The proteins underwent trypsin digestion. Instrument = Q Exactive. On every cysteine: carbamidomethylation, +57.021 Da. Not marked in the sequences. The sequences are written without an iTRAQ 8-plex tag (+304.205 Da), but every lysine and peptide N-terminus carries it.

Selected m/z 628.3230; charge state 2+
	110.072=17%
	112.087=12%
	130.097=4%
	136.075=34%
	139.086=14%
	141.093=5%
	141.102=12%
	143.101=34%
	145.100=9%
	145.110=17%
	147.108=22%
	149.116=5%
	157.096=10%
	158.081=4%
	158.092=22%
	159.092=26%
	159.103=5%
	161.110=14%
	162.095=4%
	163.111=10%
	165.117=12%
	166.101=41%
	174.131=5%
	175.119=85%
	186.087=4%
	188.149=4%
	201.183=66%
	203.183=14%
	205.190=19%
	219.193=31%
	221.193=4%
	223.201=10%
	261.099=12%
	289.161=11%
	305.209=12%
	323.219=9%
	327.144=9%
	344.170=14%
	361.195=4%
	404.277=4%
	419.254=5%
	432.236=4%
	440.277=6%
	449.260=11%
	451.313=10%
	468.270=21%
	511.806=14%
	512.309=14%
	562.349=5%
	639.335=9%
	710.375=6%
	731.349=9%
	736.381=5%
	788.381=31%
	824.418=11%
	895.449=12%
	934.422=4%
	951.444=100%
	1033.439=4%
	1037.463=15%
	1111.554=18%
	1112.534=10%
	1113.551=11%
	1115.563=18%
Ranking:
- YGNANAWR	highly likely, 90%
Modifications: only the fixed ones | Molecular formula: C49[13C]7H82N17[15N]O15 | Observed mass: 1254.631 Da | Stretches of unproven order: none
Peak identities:
- y_1, 175.12
- Imm-Y, 136.08
- y_7, 788.38
- Imm-W, 159.09
- y_1-17, 158.09
- b_1, 468.27
- y_2-17, 344.17
- b_6, 895.45
- Imm-R-17, 112.09
- whole tag, 305.21
- b_5, 824.42
- y_6, 731.35
- b_3, 639.34
- b_4, 710.38
- a_1, 440.28
- y_3, 432.24
- y_2, 361.20